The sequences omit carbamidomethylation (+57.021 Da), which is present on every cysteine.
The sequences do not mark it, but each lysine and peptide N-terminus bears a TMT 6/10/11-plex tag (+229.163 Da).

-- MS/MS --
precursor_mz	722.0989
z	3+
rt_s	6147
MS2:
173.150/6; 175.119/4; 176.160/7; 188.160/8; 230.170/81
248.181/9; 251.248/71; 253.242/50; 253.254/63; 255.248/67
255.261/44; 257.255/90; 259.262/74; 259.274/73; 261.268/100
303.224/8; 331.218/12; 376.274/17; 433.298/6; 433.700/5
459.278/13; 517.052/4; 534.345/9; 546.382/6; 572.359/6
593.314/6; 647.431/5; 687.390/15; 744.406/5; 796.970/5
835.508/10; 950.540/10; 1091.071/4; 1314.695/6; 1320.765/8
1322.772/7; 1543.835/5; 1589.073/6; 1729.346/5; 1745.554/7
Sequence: TQLN(deam)GKIDTSTGLK (90%)
Theoretical neutral mass: 2163.2719 Da
Share of listed intensity explained: 21%
Bond coverage: 10 of 13
Peak identities: intact tag (230.170), a1 (303.224), b1 (331.218), y1 (376.274), b2 (459.278), y3 (546.382), b3 (572.359), y4 (647.431), b4 (687.390), b5 (744.406), y11++ (796.970), y6 (835.508), y7 (950.540)

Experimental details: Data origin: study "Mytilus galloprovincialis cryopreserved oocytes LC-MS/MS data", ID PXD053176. The sample was prepared from Mytilus galloprovincialis. The study tests how two cryoprotectants, dimethyl sulfoxide and ethylene glycol, affect Mediterranean mussel oocytes, either alone with flash freezing or followed by monitored slow freezing, against seawater controls. Oocytes from four females were split into five treatments. The 20 samples were TMT-labelled and pooled, so each run holds a mix of conditions. Proteins were cut into peptides with trypsin. Data were collected on LTQ Orbitrap Elite.